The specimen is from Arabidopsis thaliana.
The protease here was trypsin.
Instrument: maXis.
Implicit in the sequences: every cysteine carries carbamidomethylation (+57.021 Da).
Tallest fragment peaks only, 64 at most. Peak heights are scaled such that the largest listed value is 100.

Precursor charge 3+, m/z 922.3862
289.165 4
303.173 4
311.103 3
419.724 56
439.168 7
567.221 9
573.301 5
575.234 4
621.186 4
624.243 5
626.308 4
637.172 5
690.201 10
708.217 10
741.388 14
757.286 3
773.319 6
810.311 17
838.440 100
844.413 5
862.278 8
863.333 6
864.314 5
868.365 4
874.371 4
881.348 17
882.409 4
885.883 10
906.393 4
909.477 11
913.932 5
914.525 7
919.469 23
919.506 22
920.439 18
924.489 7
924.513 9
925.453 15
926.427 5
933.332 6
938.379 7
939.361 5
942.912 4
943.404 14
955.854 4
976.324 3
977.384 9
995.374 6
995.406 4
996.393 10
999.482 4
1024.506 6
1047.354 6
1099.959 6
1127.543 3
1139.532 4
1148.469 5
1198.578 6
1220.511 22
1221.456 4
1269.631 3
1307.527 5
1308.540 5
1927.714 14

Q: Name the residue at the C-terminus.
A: K, lysine.

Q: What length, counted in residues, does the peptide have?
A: The peptide has 31 residues.

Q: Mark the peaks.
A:
573.30 y7
741.39 y9
838.44 y10
419.72 y10++
909.48 y11
1024.51 y12
1139.53 y13
773.32 y17++
885.88 y20++
942.91 y22++
1099.96 y26++
311.10 b2
439.17 b3
567.22 b5
624.24 b6
810.31 b8
881.35 b9
938.38 b10
995.37 b11
1220.51 b14
1307.53 b15
1927.71 b21
863.33 b9-H2O
864.31 b9-NH3
874.37 b10-CH4SO
977.38 b11-H2O
1308.54 b15 isotope

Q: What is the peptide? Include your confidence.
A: M(ox)YQGAGGEAGGPGASGM(ox)DDDAPPASGGAGPK 99%

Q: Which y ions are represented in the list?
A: y7, y9, y10, y11, y12, y13, y17, y20, y22 and y26.

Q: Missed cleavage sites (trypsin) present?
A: No site was missed.

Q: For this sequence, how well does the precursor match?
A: We calculate m/z 922.3853, so the error is +1.0 ppm.

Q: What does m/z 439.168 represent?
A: The identity of the m/z 439.168 peak is b3: the first 3 residues (MYQ), charge 1+.